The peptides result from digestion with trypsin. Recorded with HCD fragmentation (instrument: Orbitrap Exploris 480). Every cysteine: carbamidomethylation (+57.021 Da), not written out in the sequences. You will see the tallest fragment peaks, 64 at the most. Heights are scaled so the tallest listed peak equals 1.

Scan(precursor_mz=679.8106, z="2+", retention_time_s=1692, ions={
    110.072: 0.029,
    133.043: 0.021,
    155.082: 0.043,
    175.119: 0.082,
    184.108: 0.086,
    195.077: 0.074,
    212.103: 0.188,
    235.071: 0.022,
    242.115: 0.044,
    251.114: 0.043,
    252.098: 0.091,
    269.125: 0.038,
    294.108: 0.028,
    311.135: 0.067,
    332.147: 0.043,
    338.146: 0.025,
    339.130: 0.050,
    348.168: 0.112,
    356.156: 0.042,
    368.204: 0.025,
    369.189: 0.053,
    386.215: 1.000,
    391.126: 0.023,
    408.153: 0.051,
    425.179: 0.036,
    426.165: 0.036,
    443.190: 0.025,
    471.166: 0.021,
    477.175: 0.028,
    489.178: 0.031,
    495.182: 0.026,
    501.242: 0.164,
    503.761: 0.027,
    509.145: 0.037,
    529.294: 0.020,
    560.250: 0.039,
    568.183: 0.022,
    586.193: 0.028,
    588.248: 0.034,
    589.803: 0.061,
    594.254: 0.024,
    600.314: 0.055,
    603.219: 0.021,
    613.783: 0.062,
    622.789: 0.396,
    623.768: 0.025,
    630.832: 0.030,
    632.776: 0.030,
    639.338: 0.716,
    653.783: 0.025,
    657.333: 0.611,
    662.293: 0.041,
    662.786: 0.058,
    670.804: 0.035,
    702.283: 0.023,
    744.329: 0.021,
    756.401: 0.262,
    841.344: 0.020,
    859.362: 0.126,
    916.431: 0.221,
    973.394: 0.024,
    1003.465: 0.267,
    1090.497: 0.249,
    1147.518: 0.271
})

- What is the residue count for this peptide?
  A total of 13 residues.

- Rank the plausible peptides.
  NPGSSCVGVDPNR
Confidence: 99%

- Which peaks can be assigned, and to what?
  175.12 is y1; 386.22 is y3; 501.24 is y4; 600.31 is y5; 657.33 is y6; 756.40 is y7; 916.43 is y8; 1003.47 is y9; 1090.50 is y10; 1147.52 is y11; 622.79 is y12^2; 212.10 is b2; 269.13 is b3; 356.16 is b4; 443.19 is b5; 603.22 is b6; 702.28 is b7; 368.20 is y3-H2O; 369.19 is y3-NH3; 613.78 is y12-H2O^2; 195.08 is b2-NH3; 251.11 is b3-H2O; 252.10 is b3-NH3; 338.15 is b4-H2O; 339.13 is b4-NH3; 425.18 is b5-H2O; 426.17 is b5-NH3; 586.19 is b6-NH3; 184.11 is a2; 670.80 is precursor-H2O^2; 155.08 is internal-PG; 242.12 is internal-PGS; 489.18 is internal-PGSSC; 588.25 is internal-PGSSCV; 133.04 is immonium C(cam)

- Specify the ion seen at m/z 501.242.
  Peak at m/z 501.242, assigned y4: the last 4 residues (DPNR), charge 1+.

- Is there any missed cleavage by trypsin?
  Missed cleavages: none.

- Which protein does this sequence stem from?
  Carboxypeptidase A1 (cpa5, Q6PHV5), residues 243 to 255 (shared; other genes: 1).

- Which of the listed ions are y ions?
  y1, y3, y4, y5, y6, y7, y8, y9, y10, y11 and y12.